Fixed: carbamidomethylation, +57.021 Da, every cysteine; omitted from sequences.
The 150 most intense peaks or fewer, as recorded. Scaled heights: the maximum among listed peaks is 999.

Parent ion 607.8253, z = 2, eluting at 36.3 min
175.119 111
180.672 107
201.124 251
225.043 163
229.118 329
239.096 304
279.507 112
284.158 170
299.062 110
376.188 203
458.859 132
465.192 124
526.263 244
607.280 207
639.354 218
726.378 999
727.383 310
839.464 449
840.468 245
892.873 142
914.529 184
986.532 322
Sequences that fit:
- IDFISLSYTR | firm, 99%
Modified residues: none
Share of listed intensity explained: 68%
Bonds covered: 6 of 9
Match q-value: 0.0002
Stretches of unproven order: I1-D2, S7-T9
Matched peaks:
175.119  y1
526.263  y4
639.354  y5
726.378  y6
839.464  y7
986.532  y8
229.118  b2
376.188  b3
201.124  a2
727.383  y6 isotope
840.468  y7 isotope

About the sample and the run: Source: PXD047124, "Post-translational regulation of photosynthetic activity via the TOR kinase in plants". Sample organism: Nicotiana benthamiana. Conditions of this sample: material: leaf; treatment: biotin labelling; extract: streptavidin enrichment of biotinylated proteins. The digest was prepared with trypsin. Measured on Q Exactive (HCD).